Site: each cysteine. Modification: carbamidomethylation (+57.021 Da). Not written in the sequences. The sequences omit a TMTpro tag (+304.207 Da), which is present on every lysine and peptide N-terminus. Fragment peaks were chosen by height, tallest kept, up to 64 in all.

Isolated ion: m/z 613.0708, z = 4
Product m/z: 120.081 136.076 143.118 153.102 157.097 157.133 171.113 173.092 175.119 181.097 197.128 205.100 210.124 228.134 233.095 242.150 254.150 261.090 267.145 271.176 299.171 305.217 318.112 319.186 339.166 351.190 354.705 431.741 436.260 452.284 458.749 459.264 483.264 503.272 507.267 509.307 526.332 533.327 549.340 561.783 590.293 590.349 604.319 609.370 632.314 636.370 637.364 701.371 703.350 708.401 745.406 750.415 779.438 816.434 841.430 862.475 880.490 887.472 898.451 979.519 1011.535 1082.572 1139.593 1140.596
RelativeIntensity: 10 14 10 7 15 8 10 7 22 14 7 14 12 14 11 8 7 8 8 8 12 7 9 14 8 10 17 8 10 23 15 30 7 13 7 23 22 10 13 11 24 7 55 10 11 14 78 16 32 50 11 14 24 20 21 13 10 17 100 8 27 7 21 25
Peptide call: FGQAATMEGIGAIGGT(-h2o)PPAFNR
ID confidence: high
PTMs: dehydration on T16
Formula: C103[13C]7H170N28[15N]2O31S
Theoretical neutral mass: 2448.2545 Da
Matched intensity: 63%
Bond coverage: 15 of 21
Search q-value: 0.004
Protein's organism: Homo sapiens
Neutral mass: 2448.254 Da
Fragment matches: 120.081 = immonium F, 143.118 = internal-GI-CO, 153.102 = internal-T(-h2o)P-CO, 171.113 = internal-GI, 173.092 = internal-AT, 175.119 = y1, 181.097 = internal-T(-h2o)P, 205.100 = internal-TM-CO, 228.134 = internal-GIG, 233.095 = internal-TM, 242.150 = internal-IGA, 261.090 = internal-ME, 299.171 = internal-GIGA, 305.217 = cleaved tag, 318.112 = internal-MEG, 351.190 = y6 2+, 452.284 = b1, 507.267 = y4, 509.307 = b2, 561.783 = y12-NH3 2+, 604.319 = y5, 609.370 = a3, 637.364 = b3, 701.371 = y6, 708.401 = b4, 779.438 = b5, 841.430 = y8, 862.475 = b6-H2O, 880.490 = b6, 898.451 = y9, 1011.535 = b7, 1082.572 = y11, 1139.593 = y12, 1140.596 = y12 M+1

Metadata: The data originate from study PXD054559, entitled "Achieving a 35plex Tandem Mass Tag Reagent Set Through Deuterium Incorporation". The sample analysed here came from Homo sapiens. The sample: material: cells. The proteins underwent trypsin digestion. Note that fragmentation was by HCD.